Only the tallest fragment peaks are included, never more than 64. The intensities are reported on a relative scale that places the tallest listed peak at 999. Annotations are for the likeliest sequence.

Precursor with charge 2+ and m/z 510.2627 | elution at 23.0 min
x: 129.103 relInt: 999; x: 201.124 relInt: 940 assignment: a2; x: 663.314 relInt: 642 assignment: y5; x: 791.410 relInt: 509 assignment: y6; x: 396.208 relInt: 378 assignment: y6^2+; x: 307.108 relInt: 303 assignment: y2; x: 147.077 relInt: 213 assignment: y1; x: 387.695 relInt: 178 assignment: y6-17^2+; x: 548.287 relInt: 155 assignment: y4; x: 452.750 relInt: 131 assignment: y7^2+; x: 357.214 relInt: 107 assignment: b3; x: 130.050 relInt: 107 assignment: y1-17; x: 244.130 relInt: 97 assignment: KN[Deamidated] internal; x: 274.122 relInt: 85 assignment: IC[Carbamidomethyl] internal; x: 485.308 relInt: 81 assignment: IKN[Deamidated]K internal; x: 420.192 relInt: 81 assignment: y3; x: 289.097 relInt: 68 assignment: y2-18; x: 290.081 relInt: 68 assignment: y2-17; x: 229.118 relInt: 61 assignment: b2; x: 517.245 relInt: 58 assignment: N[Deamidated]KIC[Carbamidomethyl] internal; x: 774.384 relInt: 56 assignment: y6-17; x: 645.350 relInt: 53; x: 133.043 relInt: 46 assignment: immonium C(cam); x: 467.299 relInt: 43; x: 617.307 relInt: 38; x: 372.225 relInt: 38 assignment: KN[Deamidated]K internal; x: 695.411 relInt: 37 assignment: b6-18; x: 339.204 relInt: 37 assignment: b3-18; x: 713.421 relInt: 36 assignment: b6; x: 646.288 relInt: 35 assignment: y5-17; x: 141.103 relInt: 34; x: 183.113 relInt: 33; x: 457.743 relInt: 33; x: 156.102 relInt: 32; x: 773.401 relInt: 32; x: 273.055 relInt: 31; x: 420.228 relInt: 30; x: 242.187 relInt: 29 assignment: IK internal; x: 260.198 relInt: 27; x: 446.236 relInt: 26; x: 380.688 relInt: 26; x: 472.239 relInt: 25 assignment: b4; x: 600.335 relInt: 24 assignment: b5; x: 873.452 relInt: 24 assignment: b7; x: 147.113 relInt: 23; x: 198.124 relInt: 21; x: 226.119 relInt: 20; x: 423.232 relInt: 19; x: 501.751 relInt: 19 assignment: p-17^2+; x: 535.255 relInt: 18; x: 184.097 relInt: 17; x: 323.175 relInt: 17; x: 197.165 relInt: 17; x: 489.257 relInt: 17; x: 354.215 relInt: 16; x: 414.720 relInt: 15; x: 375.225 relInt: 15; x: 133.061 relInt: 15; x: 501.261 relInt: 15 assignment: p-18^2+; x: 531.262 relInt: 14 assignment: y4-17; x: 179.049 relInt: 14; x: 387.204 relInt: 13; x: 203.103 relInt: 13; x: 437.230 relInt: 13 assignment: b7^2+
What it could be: {"DIKN[Deamidated]KIC[Carbamidomethyl]Q": 0.99}
Elemental formula: C42H74N12O15S
Theoretical neutral mass: 1018.5117 Da
Mass error: -0.9 ppm
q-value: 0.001
Observed mass: 1018.511 Da
Residues whose order the peaks leave open: none

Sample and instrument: Proteins were cut into peptides with Asp-N. The instrument in this experiment was Orbitrap Exploris 480; ions were fragmented by HCD.